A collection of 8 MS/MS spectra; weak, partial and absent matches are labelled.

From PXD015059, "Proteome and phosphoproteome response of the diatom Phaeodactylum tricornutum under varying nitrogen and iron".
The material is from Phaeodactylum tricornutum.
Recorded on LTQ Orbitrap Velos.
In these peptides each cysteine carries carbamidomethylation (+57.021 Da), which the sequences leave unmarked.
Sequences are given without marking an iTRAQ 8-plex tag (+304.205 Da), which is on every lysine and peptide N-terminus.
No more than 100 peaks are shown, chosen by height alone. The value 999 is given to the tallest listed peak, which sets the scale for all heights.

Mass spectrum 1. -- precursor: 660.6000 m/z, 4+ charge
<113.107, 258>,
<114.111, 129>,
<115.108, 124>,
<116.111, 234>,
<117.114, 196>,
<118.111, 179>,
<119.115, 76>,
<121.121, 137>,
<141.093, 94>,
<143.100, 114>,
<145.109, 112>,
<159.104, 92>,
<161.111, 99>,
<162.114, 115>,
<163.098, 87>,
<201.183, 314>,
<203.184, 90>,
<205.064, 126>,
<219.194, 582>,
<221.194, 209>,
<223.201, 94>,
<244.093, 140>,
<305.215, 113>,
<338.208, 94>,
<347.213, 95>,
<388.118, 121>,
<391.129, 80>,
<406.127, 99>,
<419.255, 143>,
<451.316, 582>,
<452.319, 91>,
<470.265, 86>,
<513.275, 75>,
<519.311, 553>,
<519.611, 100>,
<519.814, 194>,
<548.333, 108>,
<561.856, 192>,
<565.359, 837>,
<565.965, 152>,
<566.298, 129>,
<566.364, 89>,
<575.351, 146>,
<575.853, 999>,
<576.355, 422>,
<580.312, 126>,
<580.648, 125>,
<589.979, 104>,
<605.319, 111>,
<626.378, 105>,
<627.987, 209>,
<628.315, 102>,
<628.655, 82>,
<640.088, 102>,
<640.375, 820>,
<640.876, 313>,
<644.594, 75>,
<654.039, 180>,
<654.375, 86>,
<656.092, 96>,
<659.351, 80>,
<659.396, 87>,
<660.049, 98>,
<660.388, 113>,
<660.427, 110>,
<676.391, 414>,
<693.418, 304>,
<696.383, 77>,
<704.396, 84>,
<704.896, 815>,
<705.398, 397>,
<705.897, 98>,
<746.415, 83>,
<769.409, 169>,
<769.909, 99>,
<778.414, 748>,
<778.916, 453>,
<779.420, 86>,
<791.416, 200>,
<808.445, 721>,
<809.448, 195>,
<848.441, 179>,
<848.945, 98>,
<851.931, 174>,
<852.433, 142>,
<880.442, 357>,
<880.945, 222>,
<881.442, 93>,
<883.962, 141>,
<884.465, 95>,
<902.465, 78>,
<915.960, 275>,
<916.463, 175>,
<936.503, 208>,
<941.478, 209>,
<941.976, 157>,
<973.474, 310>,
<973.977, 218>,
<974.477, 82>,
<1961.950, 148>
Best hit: NGEKIEEM[Oxidation]M[Oxidation]GADQNK as its M+1 isotope 0.99
Elemental formula: C88[13C]21H184N29[15N]3O38S2
Calculated monoisotopic mass: 2637.3506 Da
Intensity explained: 71%
Ions assigned: 113.107 reporter, 114.111 reporter, 115.108 reporter, 116.111 reporter, 117.114 reporter, 118.111 reporter, 119.115 reporter, 121.121 reporter, 205.064 internal M[Oxidation]G, 244.093 internal DQ, 305.215 whole tag, 347.213 y3^2, 388.118 internal EEM[Oxidation]-H2O, 391.129 internal M[Oxidation]GAD, 406.127 internal EEM[Oxidation], 419.255 b1, 451.316 y1, 452.319 y1 13C, 519.311 b4^2, 519.814 b4^2 13C, 548.333 y2-NH3, 565.359 y2, 566.364 y2 13C, 575.853 b5^2, 576.355 b5^2 13C, 605.319 b3, 640.375 b6^2, 640.876 b6^2 13C, 656.092 precursor-NH3^4, 676.391 y3-NH3, 693.418 y3, 696.383 b7-NH3^2, 704.896 b7^2, 705.398 b7^2 13C, 705.897 b7^2 13C2, 769.409 b8-H2O^2, 769.909 b8-H2O^2 13C, 778.414 b8^2, 778.916 b8^2 13C, 779.420 b8^2 13C2, 791.416 y4-NH3, 808.445 y4, 809.448 y4 13C, 851.931 b9^2, 852.433 b9^2 13C, 880.442 b10^2, 880.945 b10^2 13C, 881.442 b10^2 13C2, 915.960 b11^2, 916.463 b11^2 13C, 936.503 y6, 973.474 b12^2, 973.977 b12^2 13C, 974.477 b12^2 13C2

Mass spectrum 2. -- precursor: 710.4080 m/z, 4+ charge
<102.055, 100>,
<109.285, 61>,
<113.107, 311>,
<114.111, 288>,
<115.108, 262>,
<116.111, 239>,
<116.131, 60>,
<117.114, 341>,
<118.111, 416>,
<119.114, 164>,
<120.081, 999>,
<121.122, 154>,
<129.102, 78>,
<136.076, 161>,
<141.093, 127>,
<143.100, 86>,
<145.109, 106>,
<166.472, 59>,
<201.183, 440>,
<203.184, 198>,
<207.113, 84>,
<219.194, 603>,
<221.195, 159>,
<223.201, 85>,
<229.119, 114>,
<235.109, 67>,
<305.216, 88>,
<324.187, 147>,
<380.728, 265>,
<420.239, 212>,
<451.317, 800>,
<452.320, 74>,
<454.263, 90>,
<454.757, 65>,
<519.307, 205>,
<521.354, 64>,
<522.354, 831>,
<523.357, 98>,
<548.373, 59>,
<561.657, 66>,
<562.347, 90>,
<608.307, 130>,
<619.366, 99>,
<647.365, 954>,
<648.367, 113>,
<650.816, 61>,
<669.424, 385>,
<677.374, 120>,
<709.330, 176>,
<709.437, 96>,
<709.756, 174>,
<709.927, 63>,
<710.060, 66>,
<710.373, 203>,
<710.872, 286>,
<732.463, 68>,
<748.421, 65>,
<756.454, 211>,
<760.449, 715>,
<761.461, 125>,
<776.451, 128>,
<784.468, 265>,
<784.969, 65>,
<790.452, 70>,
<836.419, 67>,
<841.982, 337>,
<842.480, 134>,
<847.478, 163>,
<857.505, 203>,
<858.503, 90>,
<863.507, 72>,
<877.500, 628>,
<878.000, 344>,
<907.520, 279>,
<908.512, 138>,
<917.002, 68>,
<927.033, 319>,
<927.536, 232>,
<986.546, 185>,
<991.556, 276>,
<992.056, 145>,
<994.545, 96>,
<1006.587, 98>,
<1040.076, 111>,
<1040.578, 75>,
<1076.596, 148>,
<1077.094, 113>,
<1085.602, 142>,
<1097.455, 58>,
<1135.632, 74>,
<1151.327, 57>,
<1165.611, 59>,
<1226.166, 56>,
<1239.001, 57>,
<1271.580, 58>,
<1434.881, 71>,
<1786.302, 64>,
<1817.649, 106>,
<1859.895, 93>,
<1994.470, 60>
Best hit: N[Deamidated]VQIFVEKDAVETSFAK 0.90
Elemental formula: C108[13C]21H208N29[15N]3O38
Calculated monoisotopic mass: 2837.5943 Da
Intensity explained: 65%
Ions assigned: 102.055 Imm-E, 113.107 reporter, 114.111 reporter, 115.108 reporter, 116.111 reporter, 117.114 reporter, 118.111 reporter, 119.114 reporter, 121.122 reporter, 207.113 internal SF-CO, 229.119 internal VE, 235.109 internal SF, 305.216 whole tag, 420.239 b1, 451.317 y1, 452.320 y1 13C, 519.307 b2, 522.354 y2, 523.357 y2 13C, 562.347 internal EK, 619.366 a3, 647.365 b3, 648.367 b3 13C, 669.424 y3, 677.374 internal EKD, 732.463 a4, 748.421 internal EKDA, 756.454 y4, 760.449 b4, 761.461 b4 13C, 776.451 internal VEKD, 784.468 b8^2, 784.969 b8^2 13C, 841.982 b9^2, 842.480 b9^2 13C, 857.505 y5, 858.503 y5 13C, 877.500 b10^2, 878.000 b10^2 13C, 907.520 b5, 908.512 b5 13C, 927.033 b11^2, 927.536 b11^2 13C, 986.546 y6, 991.556 b12^2, 992.056 b12^2 13C, 1006.587 b6, 1040.076 y13^2, 1040.578 y13^2 13C, 1076.596 b14-H2O^2, 1077.094 b14-H2O^2 13C, 1085.602 y7, 1135.632 b7

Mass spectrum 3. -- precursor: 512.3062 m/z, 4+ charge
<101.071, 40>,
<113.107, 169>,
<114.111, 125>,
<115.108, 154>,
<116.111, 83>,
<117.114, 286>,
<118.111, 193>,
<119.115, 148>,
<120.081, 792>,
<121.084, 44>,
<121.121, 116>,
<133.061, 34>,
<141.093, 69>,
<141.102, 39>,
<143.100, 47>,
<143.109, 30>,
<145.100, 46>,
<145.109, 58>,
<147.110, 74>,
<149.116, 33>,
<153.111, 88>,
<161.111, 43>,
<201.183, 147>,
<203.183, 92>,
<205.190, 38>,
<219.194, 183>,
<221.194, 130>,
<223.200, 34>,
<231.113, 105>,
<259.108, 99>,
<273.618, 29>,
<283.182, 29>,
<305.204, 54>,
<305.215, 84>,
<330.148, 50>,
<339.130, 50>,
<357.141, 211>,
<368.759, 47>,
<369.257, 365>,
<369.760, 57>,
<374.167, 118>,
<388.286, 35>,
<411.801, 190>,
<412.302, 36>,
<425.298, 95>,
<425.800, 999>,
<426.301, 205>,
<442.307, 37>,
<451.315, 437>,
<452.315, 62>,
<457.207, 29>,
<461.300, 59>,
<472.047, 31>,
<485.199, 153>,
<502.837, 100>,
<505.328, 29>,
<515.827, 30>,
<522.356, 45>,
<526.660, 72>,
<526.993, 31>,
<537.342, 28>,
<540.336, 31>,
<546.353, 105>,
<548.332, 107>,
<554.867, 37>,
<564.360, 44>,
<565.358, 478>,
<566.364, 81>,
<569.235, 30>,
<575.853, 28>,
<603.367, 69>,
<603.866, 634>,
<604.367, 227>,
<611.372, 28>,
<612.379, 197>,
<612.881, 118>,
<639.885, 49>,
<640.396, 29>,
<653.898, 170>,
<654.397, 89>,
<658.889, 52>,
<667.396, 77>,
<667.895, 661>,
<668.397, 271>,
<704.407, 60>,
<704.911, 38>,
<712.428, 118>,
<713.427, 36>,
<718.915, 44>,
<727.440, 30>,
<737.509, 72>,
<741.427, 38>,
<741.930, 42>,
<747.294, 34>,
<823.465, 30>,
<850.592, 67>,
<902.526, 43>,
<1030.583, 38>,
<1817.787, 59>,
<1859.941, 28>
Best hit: KLPGSDQFNK 0.99
Elemental formula: C71[13C]21H152N23[15N]3O25
Calculated monoisotopic mass: 2045.2038 Da
Intensity explained: 60%
Ions assigned: 101.071 Imm-Q, 113.107 reporter, 114.111 reporter, 115.108 reporter, 116.111 reporter, 117.114 reporter, 118.111 reporter, 119.115 reporter, 121.121 reporter, 283.182 y2^2, 305.215 whole tag, 357.141 internal PGSD, 369.257 b1^2, 369.760 b1^2 13C, 425.800 b2^2, 426.301 b2^2 13C, 451.315 y1, 452.315 y1 13C, 485.199 internal PGSDQ, 502.837 b4^2, 537.342 b5-H2O^2, 546.353 b5^2, 548.332 y2-NH3, 565.358 y2, 566.364 y2 13C, 603.866 b6^2, 604.367 b6^2 13C, 658.889 b7-H2O^2, 667.895 b7^2, 668.397 b7^2 13C, 712.428 y3, 713.427 y3 13C, 737.509 b1, 741.427 b8^2, 741.930 b8^2 13C, 823.465 y4-NH3, 850.592 b2

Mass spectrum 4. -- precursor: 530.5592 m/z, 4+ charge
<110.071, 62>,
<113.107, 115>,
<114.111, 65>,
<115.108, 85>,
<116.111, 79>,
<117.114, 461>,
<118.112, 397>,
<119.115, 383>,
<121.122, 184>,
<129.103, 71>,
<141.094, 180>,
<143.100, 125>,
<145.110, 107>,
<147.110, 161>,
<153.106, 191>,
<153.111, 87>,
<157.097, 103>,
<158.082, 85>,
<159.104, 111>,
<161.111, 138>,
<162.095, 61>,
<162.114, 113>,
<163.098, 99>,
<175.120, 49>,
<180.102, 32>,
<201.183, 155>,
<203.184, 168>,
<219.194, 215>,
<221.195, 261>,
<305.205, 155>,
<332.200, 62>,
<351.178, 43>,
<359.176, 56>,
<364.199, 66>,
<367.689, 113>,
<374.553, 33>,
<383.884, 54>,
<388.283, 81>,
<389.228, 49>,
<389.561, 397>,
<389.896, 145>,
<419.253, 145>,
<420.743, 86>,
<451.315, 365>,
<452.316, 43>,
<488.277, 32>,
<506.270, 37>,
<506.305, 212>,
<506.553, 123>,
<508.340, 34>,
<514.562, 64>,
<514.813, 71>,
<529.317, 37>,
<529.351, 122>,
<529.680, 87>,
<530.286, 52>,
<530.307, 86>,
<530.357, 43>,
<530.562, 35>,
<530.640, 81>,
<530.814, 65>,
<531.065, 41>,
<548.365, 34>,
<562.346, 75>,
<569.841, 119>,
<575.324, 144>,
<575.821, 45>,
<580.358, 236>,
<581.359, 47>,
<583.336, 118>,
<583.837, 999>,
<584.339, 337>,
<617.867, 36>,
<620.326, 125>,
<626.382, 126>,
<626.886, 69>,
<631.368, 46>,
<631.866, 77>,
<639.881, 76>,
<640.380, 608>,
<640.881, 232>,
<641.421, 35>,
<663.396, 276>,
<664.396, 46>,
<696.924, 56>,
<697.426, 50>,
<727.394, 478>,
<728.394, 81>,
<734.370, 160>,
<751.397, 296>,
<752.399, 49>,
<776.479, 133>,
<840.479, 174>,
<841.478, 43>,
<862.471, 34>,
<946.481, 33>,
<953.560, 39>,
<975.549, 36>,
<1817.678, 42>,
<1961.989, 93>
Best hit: NSNNKLIM[Oxidation]EK 0.99
Elemental formula: C70[13C]21H159N24[15N]3O27S
Calculated monoisotopic mass: 2118.2235 Da
Intensity explained: 56%
Ions assigned: 113.107 reporter, 114.111 reporter, 115.108 reporter, 116.111 reporter, 117.114 reporter, 118.112 reporter, 119.115 reporter, 121.122 reporter, 332.200 y3-CH4SO^2, 364.199 y3^2, 419.253 b1, 420.743 y4^2, 451.315 y1, 452.316 y1 13C, 488.277 b2-H2O, 514.562 precursor-CH4SO^4, 514.813 precursor-CH4SO^4 13C, 530.562 precursor^4, 530.814 precursor^4 13C, 531.065 precursor^4 13C2, 562.346 y2-H2O, 575.324 b5-NH3^2, 575.821 b5-NH3^2 13C, 580.358 y2, 581.359 y2 13C, 583.837 b5^2, 584.339 b5^2 13C, 620.326 b3, 631.368 b6-H2O^2, 631.866 b6-NH3^2, 640.380 b6^2, 640.881 b6^2 13C, 663.396 y3-CH4SO, 664.396 y3-CH4SO 13C, 696.924 b7^2, 697.426 b7^2 13C, 727.394 y3, 728.394 y3 13C, 734.370 b4, 776.479 y4-CH4SO, 840.479 y4, 841.478 y4 13C, 953.560 y5

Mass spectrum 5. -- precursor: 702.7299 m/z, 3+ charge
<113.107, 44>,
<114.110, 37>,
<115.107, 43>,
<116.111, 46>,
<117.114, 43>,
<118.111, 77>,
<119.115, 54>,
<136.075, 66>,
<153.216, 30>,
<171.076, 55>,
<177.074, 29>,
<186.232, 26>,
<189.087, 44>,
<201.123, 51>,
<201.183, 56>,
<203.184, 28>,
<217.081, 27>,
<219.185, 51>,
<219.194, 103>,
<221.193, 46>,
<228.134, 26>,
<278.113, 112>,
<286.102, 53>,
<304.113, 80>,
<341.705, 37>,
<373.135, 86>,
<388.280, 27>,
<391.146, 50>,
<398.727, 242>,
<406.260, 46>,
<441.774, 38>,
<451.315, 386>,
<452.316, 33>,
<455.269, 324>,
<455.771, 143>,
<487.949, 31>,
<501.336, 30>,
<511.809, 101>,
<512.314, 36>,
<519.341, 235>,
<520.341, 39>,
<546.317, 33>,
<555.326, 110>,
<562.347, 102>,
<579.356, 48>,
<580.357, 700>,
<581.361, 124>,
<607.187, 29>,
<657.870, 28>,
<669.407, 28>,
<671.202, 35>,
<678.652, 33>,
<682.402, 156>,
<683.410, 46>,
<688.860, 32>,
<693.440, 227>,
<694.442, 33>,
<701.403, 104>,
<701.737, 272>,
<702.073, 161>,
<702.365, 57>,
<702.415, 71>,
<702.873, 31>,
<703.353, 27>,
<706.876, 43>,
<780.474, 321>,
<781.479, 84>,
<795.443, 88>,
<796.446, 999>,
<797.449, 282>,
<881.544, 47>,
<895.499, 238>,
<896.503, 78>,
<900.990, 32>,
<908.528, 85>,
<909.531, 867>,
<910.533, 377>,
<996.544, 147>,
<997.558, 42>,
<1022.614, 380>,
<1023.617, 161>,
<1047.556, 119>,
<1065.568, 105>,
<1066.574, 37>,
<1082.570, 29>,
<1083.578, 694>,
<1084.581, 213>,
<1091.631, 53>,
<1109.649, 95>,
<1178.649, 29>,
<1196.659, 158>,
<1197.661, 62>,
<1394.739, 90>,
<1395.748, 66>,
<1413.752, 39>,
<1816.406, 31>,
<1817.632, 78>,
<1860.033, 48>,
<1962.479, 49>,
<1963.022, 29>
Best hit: TIYNIISTDSLEK as its M+1 isotope 0.99
Elemental formula: C80[13C]14H157N21[15N]2O30
Calculated monoisotopic mass: 2104.1877 Da
Intensity explained: 73%
Ions assigned: 113.107 reporter, 114.110 reporter, 115.107 reporter, 116.111 reporter, 117.114 reporter, 118.111 reporter, 119.115 reporter, 136.075 Imm-Y, 171.076 internal ST-H2O, 189.087 internal ST, 201.123 internal IS, 217.081 internal TD, 228.134 internal NI, 278.113 internal YN, 286.102 internal STD-H2O, 304.113 internal STD, 391.146 internal STDS, 406.260 b1, 451.315 y1, 452.316 y1 13C, 501.336 b2-H2O, 519.341 b2, 520.341 b2 13C, 562.347 y2-H2O, 580.357 y2, 581.361 y2 13C, 682.402 b3, 683.410 b3 13C, 693.440 y3, 694.442 y3 13C, 780.474 y4, 781.479 y4 13C, 796.446 b4, 797.449 b4 13C, 881.544 a5, 895.499 y5, 896.503 y5 13C, 909.531 b5, 910.533 b5 13C, 996.544 y6, 997.558 y6 13C, 1022.614 b6, 1023.617 b6 13C, 1065.568 y7-H2O, 1066.574 y7-H2O 13C, 1083.578 y7, 1084.581 y7 13C, 1091.631 b7-H2O, 1109.649 b7, 1178.649 y8-H2O, 1196.659 y8, 1197.661 y8 13C, 1394.739 b10-H2O, 1395.748 b10-H2O 13C

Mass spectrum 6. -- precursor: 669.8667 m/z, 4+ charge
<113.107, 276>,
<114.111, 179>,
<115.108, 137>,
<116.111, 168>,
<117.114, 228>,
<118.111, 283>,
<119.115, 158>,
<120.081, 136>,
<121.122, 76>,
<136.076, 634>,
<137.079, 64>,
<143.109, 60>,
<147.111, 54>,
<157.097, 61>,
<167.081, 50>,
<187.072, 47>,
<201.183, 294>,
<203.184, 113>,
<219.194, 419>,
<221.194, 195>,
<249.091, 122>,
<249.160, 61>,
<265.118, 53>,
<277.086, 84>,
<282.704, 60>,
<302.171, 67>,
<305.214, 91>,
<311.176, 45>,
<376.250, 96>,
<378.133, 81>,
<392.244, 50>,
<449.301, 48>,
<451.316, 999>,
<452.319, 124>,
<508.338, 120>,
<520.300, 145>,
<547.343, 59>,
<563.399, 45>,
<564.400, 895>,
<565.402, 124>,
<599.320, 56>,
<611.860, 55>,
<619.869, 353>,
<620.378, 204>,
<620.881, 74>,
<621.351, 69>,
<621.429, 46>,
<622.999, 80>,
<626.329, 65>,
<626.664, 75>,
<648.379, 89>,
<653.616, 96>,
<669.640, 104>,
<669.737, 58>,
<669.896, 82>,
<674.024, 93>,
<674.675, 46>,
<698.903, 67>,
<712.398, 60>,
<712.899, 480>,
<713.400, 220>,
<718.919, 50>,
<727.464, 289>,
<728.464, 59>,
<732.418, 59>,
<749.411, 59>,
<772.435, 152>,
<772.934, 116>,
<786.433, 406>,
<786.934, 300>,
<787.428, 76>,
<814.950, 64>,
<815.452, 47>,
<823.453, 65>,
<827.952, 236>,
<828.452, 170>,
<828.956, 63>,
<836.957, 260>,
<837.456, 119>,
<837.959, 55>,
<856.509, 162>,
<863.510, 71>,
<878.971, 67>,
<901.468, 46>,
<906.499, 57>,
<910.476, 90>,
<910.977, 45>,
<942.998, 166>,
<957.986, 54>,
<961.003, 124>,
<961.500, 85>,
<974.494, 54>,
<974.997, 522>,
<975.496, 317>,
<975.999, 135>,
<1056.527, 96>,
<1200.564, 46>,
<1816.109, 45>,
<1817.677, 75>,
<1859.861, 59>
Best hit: SQTQGKGEFTM[Oxidation]EYLK as its M+1 isotope 0.99
Elemental formula: C97[13C]21H191N28[15N]3O36S
Calculated monoisotopic mass: 2674.4404 Da
Intensity explained: 71%
Ions assigned: 113.107 reporter, 114.111 reporter, 115.108 reporter, 116.111 reporter, 117.114 reporter, 118.111 reporter, 119.115 reporter, 121.122 reporter, 136.076 Imm-Y, 137.079 Imm-Y 13C, 187.072 internal GE, 249.091 internal TM[Oxidation], 277.086 internal M[Oxidation]E, 282.704 y2^2, 305.214 whole tag, 378.133 internal TM[Oxidation]E, 392.244 b1, 451.316 y1, 452.319 y1 13C, 520.300 b2, 547.343 internal GKG, 564.400 y2, 565.402 y2 13C, 619.869 b6^2, 620.378 b6^2 13C, 620.881 b6^2 13C2, 621.351 b3, 626.329 y7^2, 648.379 b7^2, 653.616 precursor-CH4SO^4, 712.899 b8^2, 713.400 b8^2 13C, 727.464 y3, 728.464 y3 13C, 749.411 b4, 786.433 b9^2, 786.934 b9^2 13C, 787.428 b9^2 13C2, 827.952 b10-H2O^2, 828.452 b10-H2O^2 13C, 828.956 b10-H2O^2 13C2, 836.957 b10^2, 837.456 b10^2 13C, 837.959 b10^2 13C2, 856.509 y4, 901.468 b11-H2O^2, 910.476 b11^2, 910.977 b11^2 13C, 974.997 b12^2, 975.496 b12^2 13C, 975.999 b12^2 13C2, 1056.527 b13^2

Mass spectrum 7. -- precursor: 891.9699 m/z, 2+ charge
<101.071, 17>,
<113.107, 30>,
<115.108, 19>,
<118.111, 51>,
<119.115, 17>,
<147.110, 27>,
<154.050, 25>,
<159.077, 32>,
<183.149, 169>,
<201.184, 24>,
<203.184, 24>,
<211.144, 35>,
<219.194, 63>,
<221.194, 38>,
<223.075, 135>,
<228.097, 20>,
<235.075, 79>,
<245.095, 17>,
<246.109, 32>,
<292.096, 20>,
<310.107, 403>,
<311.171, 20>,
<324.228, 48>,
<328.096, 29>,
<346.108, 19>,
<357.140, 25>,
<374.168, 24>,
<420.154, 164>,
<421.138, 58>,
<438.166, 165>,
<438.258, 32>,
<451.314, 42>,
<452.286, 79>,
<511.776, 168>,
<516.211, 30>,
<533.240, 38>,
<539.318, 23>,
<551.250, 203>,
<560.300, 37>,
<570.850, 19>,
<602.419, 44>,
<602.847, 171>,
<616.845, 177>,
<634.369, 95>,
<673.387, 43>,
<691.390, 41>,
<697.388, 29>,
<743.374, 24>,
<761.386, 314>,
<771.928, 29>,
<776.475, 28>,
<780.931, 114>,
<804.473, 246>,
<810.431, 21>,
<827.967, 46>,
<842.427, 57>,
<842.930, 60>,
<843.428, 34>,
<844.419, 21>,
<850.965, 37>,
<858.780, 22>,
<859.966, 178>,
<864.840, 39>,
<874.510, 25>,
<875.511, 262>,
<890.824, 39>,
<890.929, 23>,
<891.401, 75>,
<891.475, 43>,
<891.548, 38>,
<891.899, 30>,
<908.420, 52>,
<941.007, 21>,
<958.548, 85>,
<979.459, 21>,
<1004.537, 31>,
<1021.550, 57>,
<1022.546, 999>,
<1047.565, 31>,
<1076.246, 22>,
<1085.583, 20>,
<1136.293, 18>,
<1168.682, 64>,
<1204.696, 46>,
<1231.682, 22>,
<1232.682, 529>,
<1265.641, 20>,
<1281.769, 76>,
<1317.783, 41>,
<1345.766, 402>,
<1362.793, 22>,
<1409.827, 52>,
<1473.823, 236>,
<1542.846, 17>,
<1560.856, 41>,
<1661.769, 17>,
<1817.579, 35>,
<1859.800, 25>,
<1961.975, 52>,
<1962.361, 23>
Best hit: SLEGIAM[Oxidation]PILQSM[Oxidation]G 0.99
Elemental formula: C69[13C]7H131N18[15N]O25S2
Calculated monoisotopic mass: 1781.9210 Da
Intensity explained: 73%
Ions assigned: 101.071 Imm-Q, 113.107 reporter, 115.108 reporter, 118.111 reporter, 119.115 reporter, 159.077 y2-CH4SO, 183.149 internal PI-CO, 211.144 internal PI, 223.075 y2, 235.075 internal SM[Oxidation], 245.095 internal M[Oxidation]P, 246.109 y3-CH4SO, 292.096 y3-H2O, 310.107 y3, 324.228 internal PIL, 374.168 y4-CH4SO, 420.154 y4-H2O, 421.138 y4-NH3, 438.166 y4, 452.286 internal PILQ, 533.240 y5-H2O, 539.318 internal PILQS, 551.250 y5, 634.369 b3, 673.387 b4-H2O, 691.390 b4, 697.388 y7-CH4SO, 743.374 y7-H2O, 761.386 y7, 776.475 a5, 804.473 b5, 844.419 y8-CH4SO, 859.966 precursor-CH4SO^2, 875.511 b6, 908.420 y8, 958.548 b7-CH4SO, 979.459 y9, 1004.537 b7-H2O, 1022.546 b7, 1168.682 b9-CH4SO, 1204.696 a9, 1232.682 b9, 1281.769 b10-CH4SO, 1317.783 a10, 1345.766 b10, 1409.827 b11-CH4SO, 1473.823 b11, 1542.846 b12-H2O, 1560.856 b12

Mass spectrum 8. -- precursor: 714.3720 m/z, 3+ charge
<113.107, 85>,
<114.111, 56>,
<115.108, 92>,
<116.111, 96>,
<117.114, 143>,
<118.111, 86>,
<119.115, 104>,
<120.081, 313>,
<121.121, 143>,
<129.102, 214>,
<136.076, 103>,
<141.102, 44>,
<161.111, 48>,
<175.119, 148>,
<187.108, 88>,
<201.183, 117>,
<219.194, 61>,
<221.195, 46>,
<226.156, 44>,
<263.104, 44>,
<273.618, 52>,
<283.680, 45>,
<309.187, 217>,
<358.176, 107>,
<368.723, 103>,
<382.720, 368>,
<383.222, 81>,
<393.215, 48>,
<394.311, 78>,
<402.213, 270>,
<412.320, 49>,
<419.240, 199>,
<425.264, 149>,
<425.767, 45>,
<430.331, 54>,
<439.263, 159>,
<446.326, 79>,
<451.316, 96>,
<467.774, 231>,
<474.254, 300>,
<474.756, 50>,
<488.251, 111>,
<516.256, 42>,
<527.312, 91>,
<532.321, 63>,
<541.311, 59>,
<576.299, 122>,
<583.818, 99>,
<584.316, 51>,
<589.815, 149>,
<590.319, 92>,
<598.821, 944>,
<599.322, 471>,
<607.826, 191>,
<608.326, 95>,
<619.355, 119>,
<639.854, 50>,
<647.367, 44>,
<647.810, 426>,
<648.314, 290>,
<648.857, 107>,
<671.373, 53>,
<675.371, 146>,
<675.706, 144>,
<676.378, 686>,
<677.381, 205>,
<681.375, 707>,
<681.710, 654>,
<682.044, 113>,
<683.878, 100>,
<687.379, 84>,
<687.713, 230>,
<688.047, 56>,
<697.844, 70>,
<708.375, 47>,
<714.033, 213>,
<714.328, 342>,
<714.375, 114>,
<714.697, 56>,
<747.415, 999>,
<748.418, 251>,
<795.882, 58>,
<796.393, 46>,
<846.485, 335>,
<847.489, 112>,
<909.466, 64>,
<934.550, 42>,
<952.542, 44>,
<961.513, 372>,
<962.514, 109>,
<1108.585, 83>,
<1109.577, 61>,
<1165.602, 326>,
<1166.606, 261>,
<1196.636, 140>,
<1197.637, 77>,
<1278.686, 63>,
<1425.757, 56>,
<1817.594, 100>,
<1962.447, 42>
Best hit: unassigned